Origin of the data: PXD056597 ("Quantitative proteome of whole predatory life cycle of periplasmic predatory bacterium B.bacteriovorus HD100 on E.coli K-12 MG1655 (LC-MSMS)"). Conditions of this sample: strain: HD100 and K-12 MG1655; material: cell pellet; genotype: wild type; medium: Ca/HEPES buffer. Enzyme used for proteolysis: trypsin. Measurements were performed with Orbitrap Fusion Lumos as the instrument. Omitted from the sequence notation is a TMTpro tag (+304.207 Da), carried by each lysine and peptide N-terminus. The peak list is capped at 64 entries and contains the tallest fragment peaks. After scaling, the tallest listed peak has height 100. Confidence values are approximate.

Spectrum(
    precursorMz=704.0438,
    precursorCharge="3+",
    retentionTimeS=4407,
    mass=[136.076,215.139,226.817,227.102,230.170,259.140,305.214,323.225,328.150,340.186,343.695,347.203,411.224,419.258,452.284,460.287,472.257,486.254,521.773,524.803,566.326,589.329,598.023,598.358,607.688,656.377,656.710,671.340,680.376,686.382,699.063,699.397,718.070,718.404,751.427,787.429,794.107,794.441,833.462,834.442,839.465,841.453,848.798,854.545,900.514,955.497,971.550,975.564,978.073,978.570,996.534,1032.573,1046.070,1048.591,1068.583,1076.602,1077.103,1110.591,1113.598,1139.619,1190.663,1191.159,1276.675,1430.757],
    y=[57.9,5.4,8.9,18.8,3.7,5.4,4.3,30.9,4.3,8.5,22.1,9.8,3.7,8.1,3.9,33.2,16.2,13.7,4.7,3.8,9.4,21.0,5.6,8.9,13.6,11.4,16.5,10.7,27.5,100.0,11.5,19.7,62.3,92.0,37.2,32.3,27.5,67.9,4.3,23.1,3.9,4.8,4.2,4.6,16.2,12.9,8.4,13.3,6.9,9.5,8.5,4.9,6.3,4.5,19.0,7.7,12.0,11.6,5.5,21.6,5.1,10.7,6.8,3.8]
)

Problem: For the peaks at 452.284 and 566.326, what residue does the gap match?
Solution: The observed gap, 114.042, agrees with the residue mass of asparagine (N), 114.043.

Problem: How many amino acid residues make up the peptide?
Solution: A total of 15 residues.

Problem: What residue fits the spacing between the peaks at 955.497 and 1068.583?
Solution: That is a gap of 113.086, so it matches leucine or isoleucine (L/I) (residue mass 113.084).

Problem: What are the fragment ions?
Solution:
y6: 841.453
y7 +N: 955.497
y8 +L: 1068.583
y9 +A: 1139.619
y10 +H: 1276.675
y12 +PG: 1430.757
b1 +F: 452.284
b2 +N: 566.326
b5 +NPG: 834.442
b6²⁺ +H: 486.254
b7²⁺ +A: 521.773
Imm-Y: 136.076
cleaved tag: 305.214

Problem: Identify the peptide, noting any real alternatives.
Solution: FNNPGHALNVLQYYR 0.99